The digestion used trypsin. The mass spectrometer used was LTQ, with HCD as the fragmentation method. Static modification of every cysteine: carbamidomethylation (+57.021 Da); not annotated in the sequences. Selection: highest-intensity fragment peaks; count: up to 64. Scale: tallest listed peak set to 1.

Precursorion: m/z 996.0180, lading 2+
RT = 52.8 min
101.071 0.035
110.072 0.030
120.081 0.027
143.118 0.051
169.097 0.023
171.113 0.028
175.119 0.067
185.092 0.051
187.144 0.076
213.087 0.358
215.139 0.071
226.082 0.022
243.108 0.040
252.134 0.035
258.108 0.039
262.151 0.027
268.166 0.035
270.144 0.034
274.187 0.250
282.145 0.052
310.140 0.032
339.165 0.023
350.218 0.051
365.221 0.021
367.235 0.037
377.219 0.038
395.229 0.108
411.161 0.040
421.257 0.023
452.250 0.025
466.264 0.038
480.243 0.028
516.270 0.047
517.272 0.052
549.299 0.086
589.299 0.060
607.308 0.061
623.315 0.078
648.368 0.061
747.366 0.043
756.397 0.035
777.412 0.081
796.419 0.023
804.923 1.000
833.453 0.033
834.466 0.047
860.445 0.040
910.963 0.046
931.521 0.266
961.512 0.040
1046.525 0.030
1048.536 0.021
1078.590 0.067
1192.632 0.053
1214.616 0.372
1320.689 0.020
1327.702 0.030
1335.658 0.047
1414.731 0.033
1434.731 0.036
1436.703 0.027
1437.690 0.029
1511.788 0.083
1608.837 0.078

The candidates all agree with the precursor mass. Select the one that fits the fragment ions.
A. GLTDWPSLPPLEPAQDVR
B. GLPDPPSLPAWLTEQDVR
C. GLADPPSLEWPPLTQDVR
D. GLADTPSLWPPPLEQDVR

GLPDPPSLPAWLTEQDVR, candidate B. Matches (b and y ions) = 6 for A, 18 for B, 5 for C and 5 for D.

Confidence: very high
Labelled peaks: [(101.071, "imm(Q)"), (143.118, "a2"), (169.097, "internal-PA"), (171.113, "b2"), (175.119, "y1"), (185.092, "internal-PS"), (187.144, "internal-LT-28"), (213.087, "internal-PD"), (215.139, "internal-LT"), (258.108, "internal-EQ"), (268.166, "b3"), (274.187, "y2"), (282.145, "internal-PPS"), (310.140, "internal-PDP"), (395.229, "internal-PPSL"), (452.250, "a5"), (466.264, "internal-PSLPA"), (480.243, "b5"), (517.272, "y4"), (607.308, "internal-PDPPSL"), (747.366, "y6"), (756.397, "y13^2"), (777.412, "b8"), (804.923, "y14^2"), (860.445, "y7"), (910.963, "y16^2"), (1046.525, "y8"), (1214.616, "y10"), (1327.702, "y11"), (1414.731, "y12"), (1511.788, "y13"), (1608.837, "y14")]
Probable second peptide in the scan: IVHASDPLQSMQEINQNFPSVVSSLSR (3+, m/z 995.17): y2 262.151, b3 350.218, b4 421.257, y5 549.299, b6 623.315, y6 648.368, b8 833.453, y8 834.466, y9 931.521, b9 961.512, b10 1048.536, y10 1078.590, y11 1192.632, y12 1320.689, y13 1434.731